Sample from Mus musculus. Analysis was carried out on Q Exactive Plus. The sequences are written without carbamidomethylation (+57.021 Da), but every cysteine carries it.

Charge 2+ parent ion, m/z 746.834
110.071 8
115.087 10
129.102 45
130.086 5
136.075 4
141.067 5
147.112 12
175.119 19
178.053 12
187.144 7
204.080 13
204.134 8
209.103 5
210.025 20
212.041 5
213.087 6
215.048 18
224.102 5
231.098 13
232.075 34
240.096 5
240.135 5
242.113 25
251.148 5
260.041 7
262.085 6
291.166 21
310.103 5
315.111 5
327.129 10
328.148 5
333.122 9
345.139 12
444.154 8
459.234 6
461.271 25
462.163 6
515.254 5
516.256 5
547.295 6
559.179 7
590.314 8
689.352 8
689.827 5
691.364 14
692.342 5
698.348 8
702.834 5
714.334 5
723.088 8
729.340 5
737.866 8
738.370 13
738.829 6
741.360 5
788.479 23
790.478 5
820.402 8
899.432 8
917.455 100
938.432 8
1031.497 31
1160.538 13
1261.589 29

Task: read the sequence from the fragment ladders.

Precursor neutral mass is 1491.653 Da (m/z 746.834, charge state 2+).

We read the y series from the C-terminus, starting from water plus a proton (19.018):
y1 147.112: +128.094 = K
y2 204.134: +57.022 = G
y3 291.166: +87.032 = S
y5 461.271: +170.105 = a gap that may be A + V, or G + L/I (this step gives no order)
y6 590.314: +129.043 = E
y7 691.364: +101.050 = T
y8 820.402: +129.038 = E
y9 917.455: +97.053 = P
y10 1031.497: +114.042 = N
y11 1160.538: +129.041 = E
y12 1261.589: +101.051 = T
Interval from the last y ion to the full peptide (MH+): 231.07 = a gap that may be A + C(+57.02) (this step gives no order)

From a start of one proton (1.007), the b ions read from the N-terminal end:
b2 232.075: +231.068 = a gap that may be A + C(+57.02) (this step gives no order)
b3 333.122: +101.047 = T
b4 462.163: +129.041 = E

Partial sequence: [231.068 Da]TENPETE[170.105 Da]SGK.

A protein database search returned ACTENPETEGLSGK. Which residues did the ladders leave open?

Gap 231.068 -> AC(cam) (231.068)
Gap 170.105 -> GL (170.106)
The whole peptide comes to 1491.651 Da, against 1491.653 measured.

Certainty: 0.99
Fragment annotation:
y(9) 917.455
y(1)-H2O 129.102
b(2) 232.075
y(10) 1031.497
y(12) 1261.589
y(5) 461.271
y(3) 291.166
y(7) 691.364
y(11) 1160.538
int. TE 231.098
a(2) 204.080
y(1) 147.112
int. TEN 345.139
int. TEN-H2O 327.129
b(3) 333.122
b(4)-H2O 444.154
y(6) 590.314
y(8) 820.402
y(2) 204.134
b(5)-NH3 559.179
y(9)++ 459.234
int. TE-H2O 213.087
b(4) 462.163
int. CT 262.085
y(10)++ 516.256
b(3)-H2O 315.111
y(1)-NH3 130.086
int. PET 328.148